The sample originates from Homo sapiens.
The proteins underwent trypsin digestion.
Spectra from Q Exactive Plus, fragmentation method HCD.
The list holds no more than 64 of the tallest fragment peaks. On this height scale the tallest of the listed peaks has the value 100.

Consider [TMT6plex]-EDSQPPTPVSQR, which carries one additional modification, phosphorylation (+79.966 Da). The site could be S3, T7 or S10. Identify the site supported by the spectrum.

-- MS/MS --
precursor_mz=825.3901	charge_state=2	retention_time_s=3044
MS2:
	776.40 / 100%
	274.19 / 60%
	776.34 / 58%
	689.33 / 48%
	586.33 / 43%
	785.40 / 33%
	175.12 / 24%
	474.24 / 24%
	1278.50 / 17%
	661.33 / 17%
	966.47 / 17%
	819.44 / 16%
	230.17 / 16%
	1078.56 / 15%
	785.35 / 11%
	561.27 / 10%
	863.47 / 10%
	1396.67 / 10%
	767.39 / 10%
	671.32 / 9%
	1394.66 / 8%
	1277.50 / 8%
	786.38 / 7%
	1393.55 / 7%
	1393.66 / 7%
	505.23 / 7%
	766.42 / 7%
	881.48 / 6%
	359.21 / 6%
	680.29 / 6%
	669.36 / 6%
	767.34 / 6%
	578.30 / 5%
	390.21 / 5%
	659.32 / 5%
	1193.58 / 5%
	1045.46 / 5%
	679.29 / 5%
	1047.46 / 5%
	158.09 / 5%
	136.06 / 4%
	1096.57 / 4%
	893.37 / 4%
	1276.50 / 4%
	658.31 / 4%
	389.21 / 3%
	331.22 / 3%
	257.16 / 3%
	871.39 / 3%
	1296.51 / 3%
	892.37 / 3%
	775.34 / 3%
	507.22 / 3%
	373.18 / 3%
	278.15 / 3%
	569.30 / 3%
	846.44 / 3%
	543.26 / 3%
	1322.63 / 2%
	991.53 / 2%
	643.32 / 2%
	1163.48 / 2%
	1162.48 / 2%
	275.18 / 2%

The evidence from y3 at 390.21 and y5 at 586.33 fits T7 and not S10. The observation of b3 at 561.27, b4 at 689.33 and b5 at 786.38 is consistent with T7 and inconsistent with S3. Result: site T7, [TMT6plex]-EDSQPPT[Phospho]PVSQR.

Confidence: almost certain
Ion assignments: 175.12 = y1, 390.21 = y3, 586.33 = y5, 767.34 = y6, 359.21 = b1, 474.24 = b2, 561.27 = b3, 689.33 = b4, 786.38 = b5, 158.09 = y1-17, 373.18 = y3-17, 569.30 = y5-17, 669.36 = y6-98, 766.42 = y7-98, 863.47 = y8-98, 991.53 = y9-98, 1078.56 = y10-98, 1193.58 = y11-98, 543.26 = b3-18, 671.32 = b4-18, 966.47 = b7-98, 331.22 = a1, 661.33 = a4, 776.40 = parent-98^2, 230.17 = whole tag